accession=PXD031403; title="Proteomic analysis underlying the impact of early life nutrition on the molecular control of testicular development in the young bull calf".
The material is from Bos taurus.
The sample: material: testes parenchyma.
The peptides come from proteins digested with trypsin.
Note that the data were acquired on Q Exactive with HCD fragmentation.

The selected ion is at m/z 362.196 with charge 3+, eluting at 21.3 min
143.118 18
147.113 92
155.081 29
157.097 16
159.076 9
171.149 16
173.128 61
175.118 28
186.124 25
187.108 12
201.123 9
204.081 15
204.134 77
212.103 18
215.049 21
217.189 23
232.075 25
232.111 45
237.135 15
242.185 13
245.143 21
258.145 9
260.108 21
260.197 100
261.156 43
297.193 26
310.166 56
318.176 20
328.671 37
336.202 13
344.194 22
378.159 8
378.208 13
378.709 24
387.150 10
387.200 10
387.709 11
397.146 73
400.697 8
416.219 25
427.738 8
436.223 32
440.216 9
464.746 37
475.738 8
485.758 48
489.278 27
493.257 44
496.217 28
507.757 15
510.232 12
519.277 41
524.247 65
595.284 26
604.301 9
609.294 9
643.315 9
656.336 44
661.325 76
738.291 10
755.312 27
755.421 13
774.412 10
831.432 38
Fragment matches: {"y1": 147.11, "y4": 489.28, "y4(2+)": 245.14, "y5": 604.30, "y6": 661.33, "y7": 774.41, "y7(2+)": 387.71, "y8": 831.43, "y8(2+)": 416.22, "y9(2+)": 464.75, "y9(3+)": 310.17, "y10(2+)": 493.26, "b2": 157.10, "y6-H2O": 643.32, "internal GPG": 212.10, "internal PGLGD": 440.22}
Putative IDs:
1) VGPGLGDGERK (0.99)
Theoretical neutral mass: 1083.5673 Da
Matched intensity: 28%
Cleavages seen: 8 of 10
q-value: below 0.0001
Organism: Bos taurus
Neutral mass: 1083.566 Da
Residues whose order the peaks leave open: G8-R10